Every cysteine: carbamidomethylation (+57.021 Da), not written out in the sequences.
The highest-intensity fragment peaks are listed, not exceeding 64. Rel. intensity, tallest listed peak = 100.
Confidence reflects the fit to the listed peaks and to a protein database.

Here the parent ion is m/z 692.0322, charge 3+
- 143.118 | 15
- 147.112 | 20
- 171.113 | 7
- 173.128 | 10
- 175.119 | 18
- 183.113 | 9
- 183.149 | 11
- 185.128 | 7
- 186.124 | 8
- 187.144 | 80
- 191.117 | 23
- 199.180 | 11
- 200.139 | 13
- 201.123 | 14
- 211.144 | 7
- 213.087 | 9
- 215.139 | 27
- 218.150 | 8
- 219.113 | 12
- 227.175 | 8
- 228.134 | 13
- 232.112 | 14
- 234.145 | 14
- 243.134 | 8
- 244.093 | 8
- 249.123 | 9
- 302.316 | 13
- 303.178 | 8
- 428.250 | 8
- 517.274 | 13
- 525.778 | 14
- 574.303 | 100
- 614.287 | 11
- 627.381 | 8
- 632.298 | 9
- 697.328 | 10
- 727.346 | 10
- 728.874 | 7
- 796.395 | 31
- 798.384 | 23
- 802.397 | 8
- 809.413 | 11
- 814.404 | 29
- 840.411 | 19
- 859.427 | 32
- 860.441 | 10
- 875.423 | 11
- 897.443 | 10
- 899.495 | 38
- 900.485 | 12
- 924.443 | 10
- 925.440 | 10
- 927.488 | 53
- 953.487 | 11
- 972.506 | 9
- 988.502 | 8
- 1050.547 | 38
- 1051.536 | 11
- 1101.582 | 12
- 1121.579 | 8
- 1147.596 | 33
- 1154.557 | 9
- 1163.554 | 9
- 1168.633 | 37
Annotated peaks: {"147.112": "y1", "234.145": "y2", "428.250": "IINS internal", "525.778": "y9 2+", "574.303": "y10 2+", "614.287": "b6", "796.395": "b8-H2O", "814.404": "b8", "840.411": "y7", "899.495": "a9", "927.488": "b9", "953.487": "y8", "1050.547": "y9", "1121.579": "b11", "1147.596": "y10"}
Leading candidate: DGRGEVLSLPPIINSEYSK (0.90)
Formula: C91H148N24O31; Error: +0.3 ppm; Explained intensity: 39%; Bond coverage: 8 of 18; From protein: phenylalanine--tRNA ligase (QR46_4193, A0A132NP81); Residues whose order the peaks leave open: D1-V6, L7-S8, I13-Y17

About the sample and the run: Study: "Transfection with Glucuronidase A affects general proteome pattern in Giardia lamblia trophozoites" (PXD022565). Sample source (organism): Giardia duodenalis assemblage B. The sample: strain: WBC6; material: trophozoites; genotype: wild type (untransfected); medium: modified TYI-S-33. Protease used: trypsin. Fragmentation by HCD; spectra measured on Q Exactive HF.